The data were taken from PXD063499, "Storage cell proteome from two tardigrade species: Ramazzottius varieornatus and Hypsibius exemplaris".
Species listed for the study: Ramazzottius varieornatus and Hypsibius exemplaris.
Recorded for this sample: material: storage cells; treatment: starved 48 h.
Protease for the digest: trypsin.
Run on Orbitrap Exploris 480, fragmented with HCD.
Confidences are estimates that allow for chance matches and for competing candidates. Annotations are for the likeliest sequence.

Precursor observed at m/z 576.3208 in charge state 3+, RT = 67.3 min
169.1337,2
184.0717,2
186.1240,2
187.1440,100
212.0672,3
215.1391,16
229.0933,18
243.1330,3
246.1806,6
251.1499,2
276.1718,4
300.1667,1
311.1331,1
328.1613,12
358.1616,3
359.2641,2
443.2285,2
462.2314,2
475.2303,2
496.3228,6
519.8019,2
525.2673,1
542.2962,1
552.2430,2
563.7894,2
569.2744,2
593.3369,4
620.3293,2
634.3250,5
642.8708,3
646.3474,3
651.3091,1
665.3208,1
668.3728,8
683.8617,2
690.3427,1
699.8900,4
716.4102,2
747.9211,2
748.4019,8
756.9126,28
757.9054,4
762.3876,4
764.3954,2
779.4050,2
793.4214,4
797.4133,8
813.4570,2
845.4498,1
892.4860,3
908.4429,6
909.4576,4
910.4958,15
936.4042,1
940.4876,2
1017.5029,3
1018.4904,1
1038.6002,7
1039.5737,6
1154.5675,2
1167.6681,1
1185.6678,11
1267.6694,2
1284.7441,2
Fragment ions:
* 246.1806 = y2 +VK
* 359.2641 = y3 +L
* 496.3228 = y4 +H
* 668.3728 = y6 +GD
* 797.4133 = y7 +E
* 910.4958 = y8 +L
* 1038.6002 = y9 +K
* 519.8019 = y9 2+
* 1185.6678 = y10 +F
* 593.3369 = y10 2+
* 1284.7441 = y11 +V
* 642.8708 = y11 2+
* 699.8900 = y12 2+ +N
* 756.9126 = y13 2+ +N
* 813.4570 = y14 2+ +I
* 215.1391 = b2 +TI
* 443.2285 = b4 +NN
* 542.2962 = b5 +V
* 779.4050 = y7-H2O
* 892.4860 = y8-H2O
* 1167.6681 = y10-H2O
* 747.9211 = y13-H2O 2+
* 748.4019 = y13-NH3 2+
* 525.2673 = b5-NH3
* 187.1440 = a2
* 229.0933 = int NN
* 243.1330 = int LE
* 251.1499 = int HL
* 276.1718 = int FK
* 328.1613 = int NNV
* 475.2303 = int NNVF
Best hit: TINNVFKLEGDHLVK (confidence 0.99)
Elemental formula: C78H127N21O23
Calculated monoisotopic mass: 1725.9414 Da
Precursor mass error: -0.5 ppm
Bonds covered: 12 of 14
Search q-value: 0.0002
Species: Ramazzottius varieornatus
Neutral mass: 1725.941 Da
Order not fixed by the main ion series: G10-D11, V14-K15